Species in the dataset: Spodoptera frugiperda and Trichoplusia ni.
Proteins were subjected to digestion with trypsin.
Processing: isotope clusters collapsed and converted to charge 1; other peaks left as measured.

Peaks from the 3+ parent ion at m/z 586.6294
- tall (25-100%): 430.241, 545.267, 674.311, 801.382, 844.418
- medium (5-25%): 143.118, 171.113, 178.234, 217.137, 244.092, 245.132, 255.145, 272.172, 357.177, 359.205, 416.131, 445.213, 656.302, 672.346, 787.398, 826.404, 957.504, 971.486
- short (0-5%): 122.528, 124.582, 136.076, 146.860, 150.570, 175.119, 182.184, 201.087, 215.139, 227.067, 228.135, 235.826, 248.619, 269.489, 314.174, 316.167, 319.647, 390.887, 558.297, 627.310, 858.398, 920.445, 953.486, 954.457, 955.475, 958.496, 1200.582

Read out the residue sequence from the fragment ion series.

Precursor m/z = 586.6294, charge = 3+, neutral mass = 1756.866 Da.

Here is the y series, read from the C-terminus and starting from water plus a proton (19.018):
y1 175.119: +156.101 = R
y2 272.172: +97.053 = P
y3 359.205: +87.033 = S
y4 430.241: +71.036 = A
y5 545.267: +115.026 = D
y6 674.311: +129.044 = E
y7 787.398: +113.087 = L/I
y8 844.418: +57.020 = G
y9 957.504: +113.086 = L/I
y11 1200.582: +243.078 = maybe D + Q, or E + N; order not shown
The gap from the last y ion to the whole peptide (MH+) is 557.29, which corresponds to a gap, left open

For the b series, read from the N-terminus and start from a proton (1.007):
b2 245.132: +244.125 = maybe F + P, or L/I + M; order not shown
b3 316.167: +71.035 = A
b4 445.213: +129.046 = E
b5 558.297: +113.084 = L/I
b6 672.346: +114.049 = N
b7 801.382: +129.036 = E
b9 971.486: +170.104 = maybe A + V, or G + L/I; order not shown

That gives [gap 244.125]AELNELGLEDASPR; these steps do not settle the rest. Any L could be I.

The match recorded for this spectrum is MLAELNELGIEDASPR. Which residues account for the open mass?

Gap 244.125 -> ML (244.125)
The whole peptide comes to 1756.867 Da, against 1756.866 measured.

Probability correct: 0.99
Ions assigned: int(LG-28) at 143.118 | int(LG) at 171.113 | y1 at 175.119 | int(AE) at 201.087 | a2 at 217.137 | int(LN) at 228.135 | int(NE) at 244.092 | b2 at 245.132 | y2-17 at 255.145 | y2 at 272.172 | int(LAE) at 314.174 | b3 at 316.167 | int(ELN) at 357.177 | y3 at 359.205 | y4 at 430.241 | b4 at 445.213 | y5 at 545.267 | b5 at 558.297 | y6-18 at 656.302 | b6 at 672.346 | y6 at 674.311 | y7 at 787.398 | b7 at 801.382 | y8-18 at 826.404 | y8 at 844.418 | b9-18 at 953.486 | b9-17 at 954.457 | y9 at 957.504 | b9 at 971.486 | y11 at 1200.582